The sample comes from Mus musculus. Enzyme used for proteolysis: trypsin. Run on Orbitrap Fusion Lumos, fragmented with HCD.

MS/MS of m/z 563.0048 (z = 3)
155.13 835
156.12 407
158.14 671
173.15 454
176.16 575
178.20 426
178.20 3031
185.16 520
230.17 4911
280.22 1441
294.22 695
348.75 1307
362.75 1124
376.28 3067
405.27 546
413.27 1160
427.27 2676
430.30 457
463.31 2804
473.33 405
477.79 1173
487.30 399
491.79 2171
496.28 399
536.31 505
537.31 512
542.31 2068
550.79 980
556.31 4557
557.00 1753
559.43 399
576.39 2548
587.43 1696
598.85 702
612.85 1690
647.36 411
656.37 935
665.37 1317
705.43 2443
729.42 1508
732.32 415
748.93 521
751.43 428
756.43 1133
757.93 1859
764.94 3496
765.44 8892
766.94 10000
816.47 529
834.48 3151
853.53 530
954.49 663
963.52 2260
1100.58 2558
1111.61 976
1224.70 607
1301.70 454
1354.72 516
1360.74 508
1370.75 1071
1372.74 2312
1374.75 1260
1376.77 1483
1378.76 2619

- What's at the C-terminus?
  Lysine (K)

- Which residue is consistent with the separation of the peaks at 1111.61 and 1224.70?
  The gap comes to 113.09. The residue that fits is leucine or isoleucine (L/I), residue mass 113.08.

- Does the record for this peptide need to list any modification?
  Yes, the peptide has a TMT 6/10/11-plex tag on the N-terminus, a TMT 6/10/11-plex tag on K1 and a TMT 6/10/11-plex tag on K8.

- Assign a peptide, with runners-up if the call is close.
  [TMT6plex]-K[TMT6plex]HEEELSK[TMT6plex]
Estimated confidence: firm, 99%

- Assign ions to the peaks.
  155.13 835 unassigned
156.12 407 unassigned
158.14 671 unassigned
173.15 454 unassigned
176.16 575 unassigned
178.20 426 unassigned
178.20 3031 unassigned
185.16 520 unassigned
230.17 4911 tag ion
280.22 1441 unassigned
294.22 695 b1++
348.75 1307 unassigned
362.75 1124 b2++
376.28 3067 y1
405.27 546 unassigned
413.27 1160 unassigned
427.27 2676 b3++
430.30 457 unassigned
463.31 2804 y2
473.33 405 unassigned
477.79 1173 unassigned
487.30 399 unassigned
491.79 2171 b4++
496.28 399 unassigned
536.31 505 unassigned
537.31 512 unassigned
542.31 2068 unassigned
550.79 980 y7++
556.31 4557 b5++
557.00 1753 prec-H2O+++
559.43 399 a1
576.39 2548 y3
587.43 1696 b1
598.85 702 unassigned
612.85 1690 b6++
647.36 411 b7-H2O++
656.37 935 b7++
665.37 1317 unassigned
705.43 2443 y4
729.42 1508 unassigned
732.32 415 unassigned
748.93 521 unassigned
751.43 428 unassigned
756.43 1133 unassigned
757.93 1859 unassigned
764.94 3496 unassigned
765.44 8892 unassigned
766.94 10000 unassigned
816.47 529 y5-H2O
834.48 3151 y5
853.53 530 b3
954.49 663 unassigned
963.52 2260 y6
1100.58 2558 y7
1111.61 976 b5
1224.70 607 b6
1301.70 454 unassigned
1354.72 516 unassigned
1360.74 508 unassigned
1370.75 1071 unassigned
1372.74 2312 unassigned
1374.75 1260 unassigned
1376.77 1483 unassigned
1378.76 2619 unassigned

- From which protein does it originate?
  NADPH-dependent 3-keto-steroid reductase Hsd3b5 (Hsd3b5, Q61694), residues 42 to 49.

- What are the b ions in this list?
  b1, b2, b3, b4, b5, b6 and b7.

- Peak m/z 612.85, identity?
  Peak m/z 612.85 -> b6++: the first 6 residues (KHEEEL), charge 2+.

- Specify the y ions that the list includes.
  y1, y2, y3, y4, y5, y6 and y7.